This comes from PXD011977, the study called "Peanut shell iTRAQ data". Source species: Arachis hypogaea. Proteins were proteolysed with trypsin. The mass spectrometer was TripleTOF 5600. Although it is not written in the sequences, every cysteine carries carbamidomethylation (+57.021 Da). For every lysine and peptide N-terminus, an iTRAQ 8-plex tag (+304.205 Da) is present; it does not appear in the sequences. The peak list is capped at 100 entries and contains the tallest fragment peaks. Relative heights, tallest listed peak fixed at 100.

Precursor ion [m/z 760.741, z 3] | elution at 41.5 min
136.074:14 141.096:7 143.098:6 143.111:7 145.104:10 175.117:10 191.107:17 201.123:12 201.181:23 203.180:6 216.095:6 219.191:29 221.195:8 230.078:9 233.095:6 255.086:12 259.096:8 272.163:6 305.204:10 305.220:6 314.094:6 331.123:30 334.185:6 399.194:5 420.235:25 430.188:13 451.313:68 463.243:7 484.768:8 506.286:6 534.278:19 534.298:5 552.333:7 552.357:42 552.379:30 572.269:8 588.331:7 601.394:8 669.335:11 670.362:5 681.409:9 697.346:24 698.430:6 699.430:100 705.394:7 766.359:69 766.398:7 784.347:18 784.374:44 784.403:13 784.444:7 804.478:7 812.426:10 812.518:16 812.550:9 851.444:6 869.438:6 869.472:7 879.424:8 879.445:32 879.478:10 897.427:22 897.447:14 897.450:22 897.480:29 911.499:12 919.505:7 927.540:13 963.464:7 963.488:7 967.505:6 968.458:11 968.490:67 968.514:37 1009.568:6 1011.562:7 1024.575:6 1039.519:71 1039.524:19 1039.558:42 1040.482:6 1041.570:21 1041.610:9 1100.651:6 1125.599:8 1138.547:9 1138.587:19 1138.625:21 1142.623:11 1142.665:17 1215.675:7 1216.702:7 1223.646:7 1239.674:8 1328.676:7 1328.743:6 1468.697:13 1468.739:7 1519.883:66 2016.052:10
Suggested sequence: DNYSLAAVTNDIFTK (99%)
Mods: only the fixed ones
Theoretical neutral mass: 2279.2259 Da
Backbone bonds with an ion: 14 of 14
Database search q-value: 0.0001
Order taken from the database: none
Assignments:
Y immonium	136.07
int. SL	201.12
int. TN	216.10
int. TND	331.12
b1	420.24
int. VTND	430.19
y1	451.31
a2	506.29
b2	534.28
y2	552.36
a3	669.34
y3-H2O	681.41
b3	697.35
y3	699.43
b4-H2O	766.36
b4	784.37
y4	812.52
b5-H2O	879.45
b5	897.45
y5	927.54
b6	968.49
y6-NH3	1024.58
b7	1039.52
y6	1041.57
y7-NH3	1125.60
b8	1138.59
y7	1142.62
b11	1468.74